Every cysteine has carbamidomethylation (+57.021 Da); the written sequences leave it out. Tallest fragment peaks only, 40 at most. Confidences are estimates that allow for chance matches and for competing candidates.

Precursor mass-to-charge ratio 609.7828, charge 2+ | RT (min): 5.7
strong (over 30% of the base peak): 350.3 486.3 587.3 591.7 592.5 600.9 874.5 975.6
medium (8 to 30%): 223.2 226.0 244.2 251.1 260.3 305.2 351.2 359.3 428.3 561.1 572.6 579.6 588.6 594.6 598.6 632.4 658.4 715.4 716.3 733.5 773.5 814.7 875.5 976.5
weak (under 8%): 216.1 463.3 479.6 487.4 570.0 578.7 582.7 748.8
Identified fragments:
mz,ion
486.3,y4
587.3,y5 +T
658.4,y6 +A
773.5,y7 +D
874.5,y8 +T
975.6,y9 +T
244.2,b2 +NE
632.4,b6
733.5,b7 +T
428.3,b4-H2O
715.4,b7-H2O
716.3,b7-NH3
216.1,a2
600.9,parent-H2O 2+
487.4,y4 M+1
875.5,y8 M+1
976.5,y9 M+1
Hits:
* NETTDATPVDR: 0.99
Modified residues: none
Precursor error: -1.1 ppm
Protein: G domain-containing protein (Tb11.03.0660, Q387K3)
Residues: 280-290
Organism: Trypanosoma brucei
Precursor neutral mass: 1217.551 Da
Residues the ladder does not order: N1-E2, P8-R11

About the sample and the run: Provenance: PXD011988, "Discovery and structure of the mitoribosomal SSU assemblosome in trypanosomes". The sample was sourced from Trypanosoma brucei brucei TREU927. Sample conditions: strain: TREU927; material: affinity-purified mitoribosomal small subunit assembly intermediate. Digestion: trypsin. Mass spectrometer used: LTQ Orbitrap Elite. MS2 resolution: low (0.5 m/z tolerance).